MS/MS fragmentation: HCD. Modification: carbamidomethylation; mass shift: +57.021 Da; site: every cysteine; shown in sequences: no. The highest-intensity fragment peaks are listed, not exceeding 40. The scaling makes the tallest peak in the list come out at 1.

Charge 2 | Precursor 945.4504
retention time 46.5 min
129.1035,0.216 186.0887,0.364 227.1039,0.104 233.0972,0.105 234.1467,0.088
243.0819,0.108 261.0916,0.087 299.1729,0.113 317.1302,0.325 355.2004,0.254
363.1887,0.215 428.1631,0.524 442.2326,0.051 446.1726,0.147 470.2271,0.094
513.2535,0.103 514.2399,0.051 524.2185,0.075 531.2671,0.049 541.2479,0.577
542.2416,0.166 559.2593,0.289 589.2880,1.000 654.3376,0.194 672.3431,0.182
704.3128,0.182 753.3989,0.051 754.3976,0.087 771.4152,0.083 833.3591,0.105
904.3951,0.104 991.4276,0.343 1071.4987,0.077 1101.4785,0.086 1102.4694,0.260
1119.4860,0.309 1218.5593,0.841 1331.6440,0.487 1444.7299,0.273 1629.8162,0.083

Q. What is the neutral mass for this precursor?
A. Evaluating 2 × (m/z − 1.00728) gives 1888.886 Da.

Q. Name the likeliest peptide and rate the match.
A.
* EMGQLIVQSAEDPEKSE (99%)

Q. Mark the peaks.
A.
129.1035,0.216 [none] 186.0887,0.364 [internal GQ] 227.1039,0.104 [internal PE] 233.0972,0.105 [a2] 234.1467,0.088 [none]
243.0819,0.108 [b2-18] 261.0916,0.087 [b2] 299.1729,0.113 [internal GQL] 317.1302,0.325 [internal MGQ] 355.2004,0.254 [internal PEK]
363.1887,0.215 [y3] 428.1631,0.524 [b4-18] 442.2326,0.051 [internal PEKS] 446.1726,0.147 [b4] 470.2271,0.094 [internal DPEK]
513.2535,0.103 [none] 514.2399,0.051 [none] 524.2185,0.075 [none] 531.2671,0.049 [a5] 541.2479,0.577 [b5-18]
542.2416,0.166 [none] 559.2593,0.289 [b5] 589.2880,1.000 [y5] 654.3376,0.194 [b6-18] 672.3431,0.182 [b6]
704.3128,0.182 [y6] 753.3989,0.051 [b7-18] 754.3976,0.087 [none] 771.4152,0.083 [b7] 833.3591,0.105 [y7]
904.3951,0.104 [y8] 991.4276,0.343 [y9] 1071.4987,0.077 [none] 1101.4785,0.086 [y10-18] 1102.4694,0.260 [y10-17]
1119.4860,0.309 [y10] 1218.5593,0.841 [y11] 1331.6440,0.487 [y12] 1444.7299,0.273 [y13] 1629.8162,0.083 [y15]

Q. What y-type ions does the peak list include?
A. y3, y5, y6, y7, y8, y9, y10, y11, y12, y13 and y15.

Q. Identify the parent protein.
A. DENN domain-containing protein 10 (DENND10, Q8TCE6), residues 278 to 294; the same sequence is also encoded elsewhere (other genes: 1).

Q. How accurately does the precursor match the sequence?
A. The calculated value is m/z 945.4435, and the resulting error is +7.3 ppm.